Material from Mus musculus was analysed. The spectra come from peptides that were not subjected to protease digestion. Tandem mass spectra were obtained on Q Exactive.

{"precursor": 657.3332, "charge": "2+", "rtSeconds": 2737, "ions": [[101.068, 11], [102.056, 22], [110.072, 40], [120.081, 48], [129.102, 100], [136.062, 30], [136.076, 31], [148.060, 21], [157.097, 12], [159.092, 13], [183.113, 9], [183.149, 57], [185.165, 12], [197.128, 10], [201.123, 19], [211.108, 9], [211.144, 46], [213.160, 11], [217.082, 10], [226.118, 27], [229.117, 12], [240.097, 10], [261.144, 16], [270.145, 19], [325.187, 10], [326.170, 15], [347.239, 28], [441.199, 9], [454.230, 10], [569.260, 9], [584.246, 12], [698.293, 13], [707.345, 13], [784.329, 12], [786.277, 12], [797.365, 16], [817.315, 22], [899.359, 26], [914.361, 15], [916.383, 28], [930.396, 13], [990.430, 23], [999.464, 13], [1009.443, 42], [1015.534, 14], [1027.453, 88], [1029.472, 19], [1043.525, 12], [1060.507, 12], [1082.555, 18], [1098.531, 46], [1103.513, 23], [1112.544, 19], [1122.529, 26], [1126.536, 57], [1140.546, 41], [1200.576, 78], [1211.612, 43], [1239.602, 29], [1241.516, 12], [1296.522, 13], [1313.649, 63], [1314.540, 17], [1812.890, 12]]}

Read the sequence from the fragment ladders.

Given a precursor m/z of 657.3332 and a charge of 2+, the neutral mass equals 1312.652 Da.

y series, read from the C-terminus, starting from water plus a proton (19.018):
y? 990.430: +971.412 = a gap of unknown composition
y? 1103.513: +113.083 = L/I
y? 1200.576: +97.063 = P
The whole peptide (MH+) lies 113.08 above the last y ion, matching L/I

b ions: N-terminus first, starting mass one proton (1.007):
b2 211.144: +210.137 = tentatively L/I + P, order unknown
b? 784.329: +573.185 = a gap of unknown composition
b? 899.359: +115.030 = D
b? 1027.453: +128.094 = K
b? 1140.546: +113.093 = L/I
b? 1239.602: +99.056 = V
Delta (MH+ - H2O - last b): 56.05 = G with the terminal -0.98

Between the cleavages of b 784.329 and y 990.430, by the precursor mass: 460.09 = a gap of unknown composition

From these steps alone: LPL<460.09>DKLVG-[-0.9840]. Leu and Ile weigh the same, so both are written L.

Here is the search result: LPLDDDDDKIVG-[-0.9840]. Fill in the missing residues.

Gap 460.09 -> DDDD (460.108)
The peptide's calculated mass is 1312.651 Da.

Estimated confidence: 0.99
Peaks accounted for: 990.430: y9 | 1103.513: y10 | 1200.576: y11 | 211.144: b2 | 784.329: b7 | 899.359: b8 | 1027.453: b9 | 1140.546: b10 | 1239.602: b11 | 1009.443: b9-H2O | 1122.529: b10-H2O | 183.149: a2 | 999.464: a9 | 1112.544: a10 | 1211.612: a11 | 1313.649: p | 326.170: int PLD | 441.199: int PLDD